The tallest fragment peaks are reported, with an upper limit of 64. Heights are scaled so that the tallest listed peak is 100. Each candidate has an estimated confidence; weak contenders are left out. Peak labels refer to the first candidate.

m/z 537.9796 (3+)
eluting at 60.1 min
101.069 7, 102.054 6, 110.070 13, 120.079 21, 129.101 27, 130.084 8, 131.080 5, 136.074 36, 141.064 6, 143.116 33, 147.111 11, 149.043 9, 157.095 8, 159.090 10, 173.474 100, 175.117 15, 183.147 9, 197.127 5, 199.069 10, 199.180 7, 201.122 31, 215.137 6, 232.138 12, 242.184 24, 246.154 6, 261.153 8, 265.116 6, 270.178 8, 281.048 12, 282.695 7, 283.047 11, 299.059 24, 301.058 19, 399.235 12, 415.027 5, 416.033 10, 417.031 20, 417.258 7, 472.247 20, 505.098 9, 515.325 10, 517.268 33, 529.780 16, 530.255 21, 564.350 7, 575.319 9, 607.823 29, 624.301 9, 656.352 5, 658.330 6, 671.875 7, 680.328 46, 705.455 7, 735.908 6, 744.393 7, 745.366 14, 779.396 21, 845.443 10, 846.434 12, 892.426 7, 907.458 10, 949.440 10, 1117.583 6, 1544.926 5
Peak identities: 175.117 [y1], 232.138 [y2], 517.268 [y5], 680.328 [y6], 779.396 [y7], 907.458 [y8], 1117.583 [y10], 607.823 [y11++], 671.875 [y12++], 270.178 [b2], 705.455 [b6], 417.258 [b7++], 143.116 [a1], 242.184 [a2], 101.069 [Q immonium], 102.054 [E immonium], 136.074 [Y immonium]
Best candidate: (cam)-LVKPPIQVYGVEGR
Confidence in the match: fair, 70%

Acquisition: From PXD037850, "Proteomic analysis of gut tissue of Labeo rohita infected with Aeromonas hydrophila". The sample comes from Labeo rohita. Recorded for this sample: material: intestine tissue; treatment: vehicle (PBS injection); time: 48 hours post infection. Protein digestion was performed with trypsin. The instrument in this experiment was Orbitrap Fusion; ions were fragmented by HCD.